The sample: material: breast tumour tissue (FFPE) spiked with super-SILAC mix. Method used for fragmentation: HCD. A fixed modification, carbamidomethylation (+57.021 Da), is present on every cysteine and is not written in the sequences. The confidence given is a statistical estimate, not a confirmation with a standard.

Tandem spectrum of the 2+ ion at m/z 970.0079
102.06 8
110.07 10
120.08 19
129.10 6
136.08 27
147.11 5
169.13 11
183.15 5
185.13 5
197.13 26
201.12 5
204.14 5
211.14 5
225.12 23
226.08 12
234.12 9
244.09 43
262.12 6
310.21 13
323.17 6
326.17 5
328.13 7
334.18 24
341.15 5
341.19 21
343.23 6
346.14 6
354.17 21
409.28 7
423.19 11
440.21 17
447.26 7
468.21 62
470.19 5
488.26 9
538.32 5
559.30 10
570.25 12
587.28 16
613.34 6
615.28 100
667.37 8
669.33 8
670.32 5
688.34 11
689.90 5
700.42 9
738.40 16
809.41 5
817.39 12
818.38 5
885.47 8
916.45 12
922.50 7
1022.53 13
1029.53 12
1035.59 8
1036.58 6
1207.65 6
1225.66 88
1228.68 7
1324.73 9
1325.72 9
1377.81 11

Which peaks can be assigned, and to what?
147.11: y1 +K, 204.14: y2 +G, 341.19: y3 +H, 488.26: y4 +F, 559.30: y5 +A, 688.34: y6 +E, 817.39: y7 +E, 916.45: y8 +V, 1029.53: y9 +L, 1225.66: y11 +PV, 613.34: y11++, 1324.73: y12 +V, 225.12: b2 +(pyro)-QI, 354.17: b3 +E, 468.21: b4 +N, 615.28: b5 +F, 129.10: y1-H2O, 1207.65: y11-H2O, 197.13: a2, 326.17: a3, 440.21: a4, 587.28: a5, 226.08: int. EN-H2O, 234.12: int. NF-CO, 244.09: int. EN, 262.12: int. NF, 310.21: int. PVL, 409.28: int. VPVL, 538.32: int. PVLVE, 667.37: int. PVLVEE, 102.06: imm(E), 110.07: imm(H), 120.08: imm(F), 1325.72: y12 M+1

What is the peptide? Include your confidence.
(pyro)-QIENFVPVLVEEAFHGK, 99%